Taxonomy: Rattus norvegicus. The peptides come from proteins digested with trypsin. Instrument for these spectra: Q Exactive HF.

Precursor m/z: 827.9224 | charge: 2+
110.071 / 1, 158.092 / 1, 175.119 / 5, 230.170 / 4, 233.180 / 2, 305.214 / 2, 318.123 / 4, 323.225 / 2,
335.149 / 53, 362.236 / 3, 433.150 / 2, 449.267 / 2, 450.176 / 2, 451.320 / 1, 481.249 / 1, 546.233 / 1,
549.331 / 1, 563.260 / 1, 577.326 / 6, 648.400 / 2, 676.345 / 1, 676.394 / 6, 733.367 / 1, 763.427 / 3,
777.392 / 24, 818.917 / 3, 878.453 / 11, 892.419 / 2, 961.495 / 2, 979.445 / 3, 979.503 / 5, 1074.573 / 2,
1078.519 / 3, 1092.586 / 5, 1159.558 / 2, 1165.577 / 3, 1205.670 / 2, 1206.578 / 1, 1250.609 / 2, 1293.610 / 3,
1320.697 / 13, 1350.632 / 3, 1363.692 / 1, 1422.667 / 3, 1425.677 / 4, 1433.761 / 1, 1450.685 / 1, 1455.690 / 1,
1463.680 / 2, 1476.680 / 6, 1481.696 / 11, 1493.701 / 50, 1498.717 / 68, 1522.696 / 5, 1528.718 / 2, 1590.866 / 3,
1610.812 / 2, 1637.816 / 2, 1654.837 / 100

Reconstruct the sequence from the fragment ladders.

For the precursor at m/z 827.9224 in charge state 2+, the neutral mass is 1653.830 Da.

Here is the y series, read from the C-terminus and starting from water plus a proton (19.018):
y1 175.119: +156.101 = R
y2 335.149: +160.030 = C(+57.02)
y3 450.176: +115.027 = D
y4 563.260: +113.084 = L/I
y5 676.345: +113.085 = L/I
y6 777.392: +101.047 = T
y7 892.419: +115.027 = D
y8 979.445: +87.026 = S
y9 1078.519: +99.074 = V
y10 1206.578: +128.059 = Q
y11 1293.610: +87.032 = S
Going from the last y ion to the whole peptide (MH+): 361.23 = G with the terminal +304.21

b ladder, read from the N-terminal end, beginning with a proton (1.007):
b1 362.236: +361.229 = G with the terminal +304.21
b2 449.267: +87.031 = S
b3 577.326: +128.059 = Q
b4 676.394: +99.068 = V
b5 763.427: +87.033 = S
b6 878.453: +115.026 = D
b7 979.503: +101.050 = T
b8 1092.586: +113.083 = L/I
b9 1205.670: +113.084 = L/I
b10 1320.697: +115.027 = D
How far from the last b ion to MH+ minus water? 316.13 = perhaps C(+57.02) + R (order unknown)

Match = [+304.2071]-GSQVSDTLLDC[+57.0215]R, mass (calc.) = 1653.832 Da. The mass differences alone cannot distinguish L from I.

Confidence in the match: 0.99
Annotation: y1-17 158.092, y1 175.119, tag ion 305.214, y2-17 318.123, y2 335.149, b1 362.236, y3-17 433.150, b2 449.267, y3 450.176, y4-17 546.233, a3 549.331, y4 563.260, b3 577.326, a4 648.400, y5 676.345, b4 676.394, b5 763.427, y6 777.392, precursor-18^2 818.917, b6 878.453, y7 892.419, b7-18 961.495, y8 979.445, b7 979.503, b8-18 1074.573, y9 1078.519, b8 1092.586, b9 1205.670, y10 1206.578, y11 1293.610, b10 1320.697, precursor 1654.837